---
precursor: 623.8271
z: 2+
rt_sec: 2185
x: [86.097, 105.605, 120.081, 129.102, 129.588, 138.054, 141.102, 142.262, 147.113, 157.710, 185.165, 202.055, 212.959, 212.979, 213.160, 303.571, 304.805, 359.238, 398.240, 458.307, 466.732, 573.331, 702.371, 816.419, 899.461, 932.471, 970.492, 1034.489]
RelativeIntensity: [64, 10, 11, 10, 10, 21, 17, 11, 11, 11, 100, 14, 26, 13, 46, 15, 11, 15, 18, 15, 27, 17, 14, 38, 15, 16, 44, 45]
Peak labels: 359.238 y3; 458.307 y4; 573.331 y5; 702.371 y6; 816.419 y7; 1034.489 y9; 213.160 b2; 970.492 y9-CH4SO; 185.165 a2; 86.097 Imm-L/I
Candidates:
1) IVAM[Oxidation]NEDVALR [99%]
Modified residues: oxidation on M4
Chemical formula: C52H91N15O18S
Mass error: +0.7 ppm
Share of listed intensity explained: 60%
Bonds covered: 6 of 10
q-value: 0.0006
Taxon: Bos taurus
Order taken from the database: I1-V2, A3-M4, A9-R11

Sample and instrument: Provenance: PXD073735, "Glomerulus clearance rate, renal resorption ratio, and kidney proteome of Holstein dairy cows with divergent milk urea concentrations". Species of origin: Bos taurus. Sample conditions: strain: German Holstein; material: kidney cortex and medulla; medium: total mixed ration, 15% crude protein. The protein sample was treated with trypsin for digestion. Mass spectrometer used: Q Exactive HF.